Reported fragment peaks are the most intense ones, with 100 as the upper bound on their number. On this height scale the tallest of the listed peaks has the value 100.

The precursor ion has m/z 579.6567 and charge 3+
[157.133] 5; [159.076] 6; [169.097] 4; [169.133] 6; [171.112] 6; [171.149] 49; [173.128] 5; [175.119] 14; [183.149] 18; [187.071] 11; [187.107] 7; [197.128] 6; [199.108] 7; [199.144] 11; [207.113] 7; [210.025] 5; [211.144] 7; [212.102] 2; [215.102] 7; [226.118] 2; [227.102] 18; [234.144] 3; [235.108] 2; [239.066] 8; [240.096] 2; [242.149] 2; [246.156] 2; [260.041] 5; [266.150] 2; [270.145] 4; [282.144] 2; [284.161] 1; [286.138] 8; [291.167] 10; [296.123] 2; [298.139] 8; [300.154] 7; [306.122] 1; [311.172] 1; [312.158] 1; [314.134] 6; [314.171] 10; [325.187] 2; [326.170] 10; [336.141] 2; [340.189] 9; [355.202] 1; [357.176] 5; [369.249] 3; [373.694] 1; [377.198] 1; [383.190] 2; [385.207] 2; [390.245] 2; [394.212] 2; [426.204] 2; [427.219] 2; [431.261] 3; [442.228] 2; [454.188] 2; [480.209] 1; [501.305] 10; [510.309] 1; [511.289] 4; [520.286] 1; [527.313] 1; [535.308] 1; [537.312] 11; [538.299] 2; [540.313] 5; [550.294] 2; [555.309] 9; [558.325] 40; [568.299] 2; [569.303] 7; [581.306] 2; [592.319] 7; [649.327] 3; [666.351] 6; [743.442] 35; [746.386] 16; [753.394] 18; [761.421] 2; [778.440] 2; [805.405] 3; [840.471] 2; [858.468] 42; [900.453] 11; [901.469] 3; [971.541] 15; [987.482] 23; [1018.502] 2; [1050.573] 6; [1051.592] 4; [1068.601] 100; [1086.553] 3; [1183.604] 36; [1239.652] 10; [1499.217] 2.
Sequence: VVDALGNPIDGKGPLGSK
Assignment confidence: almost certain
Modifications: none
Chemical formula: C76H129N21O25
Calculated monoisotopic mass: 1735.9468 Da
Share of listed intensity explained: 58%
Bond coverage: 13 of 17
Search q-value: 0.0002
Order not shown by the fragments: G11-K12, P14-L15, S17-K18
Labelled peaks:
ion	m/z
int. DA-28	159.076
int. LG	171.112
a2	171.149
int. PI-28	183.149
int. DA	187.071
int. VD-28	187.107
b2	199.144
int. PI	211.144
int. NP	212.102
int. VD	215.102
y2	234.144
y5-18^2	242.149
int. VDA	286.138
y3	291.167
int. DAL	300.154
b3	314.171
int. NPI	325.187
int. PID	326.170
int. DALG	357.176
int. PIDG	383.190
b4	385.207
y5	501.305
int. PIDGK	511.289
y6-18	540.313
b6	555.309
y6	558.325
y8	743.442
y9	858.468
y10	971.541
y11-17	1051.592
y11	1068.601
y13	1239.652
Another precursor seems to contribute: KSPEIPVSFSEFSKR, 3+, precursor 579.98. Ions: y1 175.119, y3 390.245, b4 442.228, y4 537.312, y7 900.453, y8 987.482, y9 1086.553, y10 1183.604

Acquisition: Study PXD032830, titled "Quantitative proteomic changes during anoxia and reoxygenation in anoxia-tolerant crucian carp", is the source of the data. Conditions of this sample: organism: Carassius carassius. Peptides were produced with trypsin as the protease. Note that the instrument was Q Exactive.